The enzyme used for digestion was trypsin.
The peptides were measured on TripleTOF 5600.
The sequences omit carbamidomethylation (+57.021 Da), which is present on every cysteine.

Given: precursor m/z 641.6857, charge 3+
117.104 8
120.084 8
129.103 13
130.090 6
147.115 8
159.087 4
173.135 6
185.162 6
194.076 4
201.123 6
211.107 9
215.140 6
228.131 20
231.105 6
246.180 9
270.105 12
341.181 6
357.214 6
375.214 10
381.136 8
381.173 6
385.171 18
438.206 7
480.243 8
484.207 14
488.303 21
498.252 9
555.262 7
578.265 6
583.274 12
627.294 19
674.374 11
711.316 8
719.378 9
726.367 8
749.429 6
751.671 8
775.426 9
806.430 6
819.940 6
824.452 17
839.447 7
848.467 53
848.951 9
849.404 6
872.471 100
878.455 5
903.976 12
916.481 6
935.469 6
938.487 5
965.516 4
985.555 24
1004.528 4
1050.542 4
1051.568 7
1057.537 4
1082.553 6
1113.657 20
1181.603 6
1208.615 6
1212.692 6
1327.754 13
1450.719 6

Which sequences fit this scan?
VQGPDVDVKIPTADIEVK - firm, 99%

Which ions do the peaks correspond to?
  129.103 y1-H2O
  147.115 y1
  211.107 b2-NH3
  228.131 b2
  246.180 y2
  357.214 y3-H2O
  385.171 int(PTAD)
  488.303 y4
  498.252 int(PTADI)
  627.294 int(PTADIE)
  674.374 y6
  775.426 y7
  819.940 y15++
  839.447 b16++
  848.467 y16++
  872.471 y8
  903.976 y17-NH3++
  938.487 b9
  985.555 y9
  1051.568 b10
  1113.657 y10
  1327.754 y12

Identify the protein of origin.
Neuroblast differentiation-associated protein AHNAK (ahnak, A0A9Q9YTT8), residues 872 to 889.